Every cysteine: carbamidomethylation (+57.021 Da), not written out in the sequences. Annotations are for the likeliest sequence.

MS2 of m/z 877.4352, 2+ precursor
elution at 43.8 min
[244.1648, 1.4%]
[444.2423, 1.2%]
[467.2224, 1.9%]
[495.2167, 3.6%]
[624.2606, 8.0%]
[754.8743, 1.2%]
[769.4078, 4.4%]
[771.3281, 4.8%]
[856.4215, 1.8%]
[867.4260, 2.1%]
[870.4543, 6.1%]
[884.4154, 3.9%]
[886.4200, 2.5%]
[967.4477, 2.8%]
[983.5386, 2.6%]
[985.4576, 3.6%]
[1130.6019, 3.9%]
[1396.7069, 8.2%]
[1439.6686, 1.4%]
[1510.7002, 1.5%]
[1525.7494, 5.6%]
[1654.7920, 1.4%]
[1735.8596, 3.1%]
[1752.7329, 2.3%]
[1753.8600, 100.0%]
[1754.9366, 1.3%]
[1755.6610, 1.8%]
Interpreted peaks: {"y2 +PK": 244.16, "y4 +EA": 444.24, "y7 +PVE": 769.41, "y8 +T": 870.45, "y9 +I": 983.54, "y10 +F": 1130.60, "y12 +HE": 1396.71, "y13 +E": 1525.75, "y14 +E": 1654.79, "b4": 495.22, "b5 +E": 624.26, "b6 +F": 771.33, "b7 +I": 884.42, "b8 +T": 985.46, "b12": 1439.67, "b13 +A": 1510.70, "b8-H2O": 967.45, "a4": 467.22, "a7": 856.42, "precursor": 1753.86}
Match: VEEHEFITPVEEAPK
Estimated confidence: 99%
Mods: none
Formula: C79H120N18O27
Error: -0.7 ppm
Explained intensity: 92%
Cleavages seen: 11 of 14
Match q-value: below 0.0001
Neutral mass: 1752.856 Da
Order not fixed by the main ion series: P9-E11, P14-K15

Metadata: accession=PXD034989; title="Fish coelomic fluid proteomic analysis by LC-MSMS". Digested with trypsin. Instrument: timsTOF Pro.